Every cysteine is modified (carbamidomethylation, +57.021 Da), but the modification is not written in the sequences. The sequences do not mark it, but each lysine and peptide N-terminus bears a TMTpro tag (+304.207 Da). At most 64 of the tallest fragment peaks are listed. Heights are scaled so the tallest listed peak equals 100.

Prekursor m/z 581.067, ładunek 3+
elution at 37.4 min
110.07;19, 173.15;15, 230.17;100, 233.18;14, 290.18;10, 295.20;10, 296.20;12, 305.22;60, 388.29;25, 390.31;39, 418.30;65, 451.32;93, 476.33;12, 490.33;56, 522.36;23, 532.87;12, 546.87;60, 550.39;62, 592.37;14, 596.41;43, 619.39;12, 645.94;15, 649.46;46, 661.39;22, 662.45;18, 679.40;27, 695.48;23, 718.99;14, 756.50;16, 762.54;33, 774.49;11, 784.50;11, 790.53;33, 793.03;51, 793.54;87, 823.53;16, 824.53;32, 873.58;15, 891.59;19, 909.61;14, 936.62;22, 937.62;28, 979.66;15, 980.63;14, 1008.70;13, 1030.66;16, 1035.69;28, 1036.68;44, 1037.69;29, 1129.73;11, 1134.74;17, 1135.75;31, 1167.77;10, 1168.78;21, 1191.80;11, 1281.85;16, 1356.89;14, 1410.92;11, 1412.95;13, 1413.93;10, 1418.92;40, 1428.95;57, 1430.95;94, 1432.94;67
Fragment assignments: y1 = 451.32 | y2 = 550.39 | y3 = 649.46 | y4 = 762.54 | y5 = 891.59 | y6++ = 662.45 | b1 = 418.30 | b3 = 979.66 | b3++ = 490.33 | b4++ = 546.87 | b5 = 1191.80 | b5++ = 596.41 | b6++ = 645.94 | y5-H2O = 873.58 | a1 = 390.31 | intact tag = 305.22
Proposed sequence: IKELVVK, 99%
Mods: only the fixed ones | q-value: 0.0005 | Observed mass: 1740.179 Da

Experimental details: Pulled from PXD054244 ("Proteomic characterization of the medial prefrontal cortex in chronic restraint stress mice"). The material is from Mus musculus. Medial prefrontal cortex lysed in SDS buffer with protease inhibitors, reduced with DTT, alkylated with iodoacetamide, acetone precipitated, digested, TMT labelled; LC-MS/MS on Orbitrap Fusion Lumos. Sample details: material: medial prefrontal cortex. The protease used was trypsin. Instrument = Orbitrap Fusion Lumos.